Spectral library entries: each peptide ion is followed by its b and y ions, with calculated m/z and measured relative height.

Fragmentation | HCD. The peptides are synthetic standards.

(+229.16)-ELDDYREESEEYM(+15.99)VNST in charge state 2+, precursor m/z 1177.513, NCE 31
207.0975	30	y2+
321.1405	40	y3+
359.2128	190	b1+
472.2969	80	b2+
587.3238	440	b3+
640.3038	60	b8++
702.3508	999	b4+
748.3411	140	b10++
812.8624	340	b11++
865.4141	50	b5+
894.3941	340	b12++
967.9118	679	b13++
1017.4460	340	b14++
1074.4675	480	b15++
1117.9835	270	b16++
1150.5577	40	b7+
1279.6003	100	b8+
1495.6750	40	b10+
1624.7177	70	b11+
1652.6744	110	y13+
1767.7014	40	y14+
1787.7809	50	b12+

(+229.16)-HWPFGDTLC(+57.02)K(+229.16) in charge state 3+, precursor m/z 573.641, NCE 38
184.1182	20	b1++
268.6568	60	y2++
277.1579	170	b2++
325.1989	20	y3++
325.6842	210	b3++
367.2291	819	b1+
376.2757	619	y1+
399.2184	70	b4++
427.7292	50	b5++
485.2426	240	b6++
535.7665	50	b7++
536.3064	999	y2+
553.3084	689	b2+
583.8075	20	y8++
649.3904	250	y3+
750.4381	120	y4+
797.4296	50	b4+
854.4510	40	b5+
865.4651	40	y5+
922.4865	130	y6+
969.4780	70	b6+
1069.5549	40	y7+
1070.5258	40	b7+

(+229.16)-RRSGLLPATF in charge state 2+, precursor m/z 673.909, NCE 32
166.0863	376	y1+
267.1339	623	y2+
386.2713	364	b1+
400.2586	259	b5++
435.2238	846	y4+
456.8007	846	b6++
540.8456	799	b8++
542.3724	165	b2+
548.3079	200	y5+
591.3694	999	b9++
799.5100	153	b5+
912.5941	458	b6+
961.5466	317	y9+
1080.6840	176	b8+

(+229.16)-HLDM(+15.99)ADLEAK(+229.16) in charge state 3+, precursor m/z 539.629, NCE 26
298.1737	60	b3++
345.2234	20	y4++
367.2291	30	b1+
371.6914	200	b4++
376.2757	210	y1+
407.2100	100	b5++
447.3128	529	y2+
464.7234	999	b6++
480.3132	30	b2+
521.2654	140	b7++
576.3555	430	y3+
585.7867	150	b8++
595.3401	60	b3+
621.3053	20	b9++
689.4395	130	y4+
742.3755	30	b4+
804.4664	70	y5+
813.4127	30	b5+
875.5035	20	y6+
928.4396	140	b6+
1041.5237	20	b7+

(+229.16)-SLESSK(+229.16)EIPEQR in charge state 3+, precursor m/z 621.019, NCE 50
175.1190	999	y1+
303.1775	959	y2+
317.2022	669	b1+
430.2863	410	b2+
432.2201	40	y3+
529.2729	410	y4+
545.8290	170	b6++
559.3289	500	b3+
610.3503	190	b7++
642.3569	200	y5+
646.3609	260	b4+
716.3857	40	y10++
733.3929	190	b5+
771.3995	60	y6+

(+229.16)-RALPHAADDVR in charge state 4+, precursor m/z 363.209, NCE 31
175.1190	190	y1+
193.6393	60	b1++
229.1579	60	b2++
268.8396	410	b5+++
274.1874	999	y2+
285.6999	220	b3++
292.5186	80	b6+++
316.1977	30	b7+++
334.2263	659	b4++
354.5400	90	b8+++
386.2713	20	b1+
389.2143	120	y3+
392.8823	80	b9+++
402.7557	869	b5++
438.2743	70	b6++
457.3084	20	b2+
473.7928	20	b7++
504.2412	240	y4+
531.3063	50	b8++
570.3925	70	b3+
575.2784	350	y5+
588.8198	40	b9++
646.3155	160	y6+
667.4453	50	b4+

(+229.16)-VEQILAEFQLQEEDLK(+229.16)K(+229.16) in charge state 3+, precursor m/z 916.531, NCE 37
329.2386	390	b1+
367.2704	40	y2++
376.2757	490	y1+
423.8125	400	y3++
458.2812	500	b2+
481.3260	100	y4++
545.8472	100	y5++
586.3398	989	b3+
610.3685	60	y6++
674.3978	80	y7++
699.4238	999	b4+
730.9399	60	y8++
733.5336	200	y2+
794.9692	50	y9++
812.5079	709	b5+
846.6177	300	y3+
868.5034	70	y10++
883.5450	529	b6+
961.6447	150	y4+
968.5432	70	y12++
1012.5876	719	b7+
1025.0852	40	y13++
1090.6873	150	y5+
1145.6566	30	y15++
1159.6560	210	b8+
1219.7299	210	y6+
1287.7146	200	b9+
1347.7885	160	y7+
1400.7987	40	b10+
1460.8724	140	y8+
1528.8573	30	b11+
1588.9310	30	y9+
1735.9995	50	y10+

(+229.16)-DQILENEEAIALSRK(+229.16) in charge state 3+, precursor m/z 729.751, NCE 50
310.2081	10	y3++
345.1971	999	b1+
376.2757	390	y1+
402.2687	20	y5++
473.2557	979	b2+
494.3293	20	y7++
532.3768	20	y2+
586.3398	509	b3+
619.4089	20	y3+
699.4238	220	b4+
732.4929	10	y4+
803.5300	30	y5+
828.4664	150	b5+
916.6141	10	y6+
942.5094	70	b6+
987.6512	20	y7+
1071.5520	40	b7+
1116.6938	10	y8+
1200.5946	20	b8+

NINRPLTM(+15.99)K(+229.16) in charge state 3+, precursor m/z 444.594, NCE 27
228.1343	50	b2+
312.6830	30	y3++
376.2757	100	y1+
417.7515	10	y5++
495.8020	60	y6++
523.3112	50	y2+
552.8235	999	y7++
609.3655	110	y8++
624.3588	30	y3+
708.4152	20	b6+
834.4957	20	y5+

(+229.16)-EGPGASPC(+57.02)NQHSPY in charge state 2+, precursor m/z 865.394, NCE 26
279.1339	50	y2+
359.2128	30	b1+
366.1660	50	y3+
416.2343	10	b2+
503.2249	30	y4+
641.3456	30	b5+
682.8144	270	b11++
726.3304	999	b12++
728.3776	60	b6+
774.8568	20	b13++
1002.4098	20	y8+
1099.5040	10	b9+
1227.5625	40	b10+
1364.6215	10	b11+

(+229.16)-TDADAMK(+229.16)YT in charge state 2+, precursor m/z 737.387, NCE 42
331.2179	110	b1+
446.2448	519	b2+
517.2819	120	b3+
596.3258	110	b7++
632.3089	999	b4+
640.3867	140	y3+
677.8575	20	b8++
703.3460	450	b5+
771.4272	80	y4+
834.3865	270	b6+
842.4644	170	y5+
957.4913	30	y6+
1028.5284	70	y7+
1143.5553	40	y8+

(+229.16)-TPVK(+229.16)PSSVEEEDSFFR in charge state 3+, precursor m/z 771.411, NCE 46
175.1190	729	y1+
322.1874	110	y2+
331.2179	629	b1+
428.2707	30	b2+
442.8021	230	b4++
469.2558	90	y3+
527.3391	130	b3+
534.8445	50	b6++
556.2878	999	y4+
578.3605	130	b7++
627.8947	50	b8++
671.3148	150	y5+
692.4160	100	b9++
756.9373	40	b10++
800.3574	100	y6+
821.4586	10	b11++
878.9721	30	b12++
884.5970	10	b4+
893.4465	10	y13++
929.4000	90	y7+
1058.4425	40	y8+
1157.5110	30	y9+
1244.5430	30	y10+
1331.5750	40	y11+
1428.6278	130	y12+

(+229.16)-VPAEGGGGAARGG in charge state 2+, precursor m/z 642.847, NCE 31
329.2386	999	b1+
478.7309	110	y12++
497.3285	20	b3+
576.8198	80	b11++
602.3005	10	y8+
605.3305	10	b12++
626.3711	70	b4+
659.3220	110	y9+
788.3646	20	y10+
854.4570	10	b8+
859.4017	20	y11+
925.4941	20	b9+
956.4544	629	y12+
996.5312	10	b10+

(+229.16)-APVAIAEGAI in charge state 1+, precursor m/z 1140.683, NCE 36
132.1019	10	y1+
301.2073	799	b1+
398.2601	170	b2+
497.3285	440	b3+
568.3656	999	b4+
681.4497	410	b5+
752.4868	220	b6+
840.4825	10	y9+
881.5294	130	b7+
938.5508	80	b8+
1009.5880	40	b9+